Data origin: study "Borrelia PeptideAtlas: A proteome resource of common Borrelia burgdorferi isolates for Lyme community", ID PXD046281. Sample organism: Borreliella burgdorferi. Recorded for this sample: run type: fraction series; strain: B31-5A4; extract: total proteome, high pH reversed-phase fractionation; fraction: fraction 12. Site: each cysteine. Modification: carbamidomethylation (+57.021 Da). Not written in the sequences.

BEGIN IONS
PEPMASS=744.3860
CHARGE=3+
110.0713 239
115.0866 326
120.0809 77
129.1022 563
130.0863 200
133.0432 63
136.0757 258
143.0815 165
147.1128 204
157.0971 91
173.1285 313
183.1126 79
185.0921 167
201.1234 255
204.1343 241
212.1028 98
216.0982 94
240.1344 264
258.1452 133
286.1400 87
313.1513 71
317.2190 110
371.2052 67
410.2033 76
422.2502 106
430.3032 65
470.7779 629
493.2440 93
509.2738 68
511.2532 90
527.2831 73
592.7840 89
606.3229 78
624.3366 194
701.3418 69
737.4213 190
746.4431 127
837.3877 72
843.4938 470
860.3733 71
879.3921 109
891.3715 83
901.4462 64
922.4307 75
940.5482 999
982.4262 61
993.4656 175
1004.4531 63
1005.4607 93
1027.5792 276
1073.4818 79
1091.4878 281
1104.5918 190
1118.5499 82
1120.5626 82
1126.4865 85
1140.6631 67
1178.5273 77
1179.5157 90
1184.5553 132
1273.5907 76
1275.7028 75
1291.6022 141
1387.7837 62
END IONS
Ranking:
  ISSN[+0.9840]SQKESELSPPSQTIIGK 0.90
  ISSNSQ[+0.9840]KESELSPPSQTIIGK 0.10
These differ only in where the modification sits.
Mods: deamidation on N4 | Mass error: +1.5 ppm | Backbone bonds with an ion: 10 of 20 | Neutral mass: 2230.136 Da | Order not fixed by the main ion series: I1-S2, S3-E10, S15-T17
Peak annotations for the first candidate: 129.1022 (y_1-H2O); 130.0863 (y_1-NH3); 147.1128 (y_1); 157.0971 (int(SP-CO)); 173.1285 (a_2); 183.1126 (b_2-H2O); 185.0921 (int(SP)); 201.1234 (b_2); 204.1343 (y_2); 216.0982 (int(SQ)); 240.1344 (int(KE-H2O)); 258.1452 (int(KE)); 313.1513 (int(PSQ)); 317.2190 (y_3); 410.2033 (int(PPSQ)); 422.2502 (y_8++); 430.3032 (y_4); 470.7779 (y_9++); 511.2532 (int(PPSQT)); 527.2831 (int(PSQTI)); 624.3366 (int(PPSQTI)); 746.4431 (y_7); 843.4938 (y_8); 940.5482 (y_9); 1027.5792 (y_10); 1073.4818 (b_10-H2O); 1091.4878 (b_10); 1140.6631 (y_11); 1273.5907 (b_12-H2O); 1291.6022 (b_12)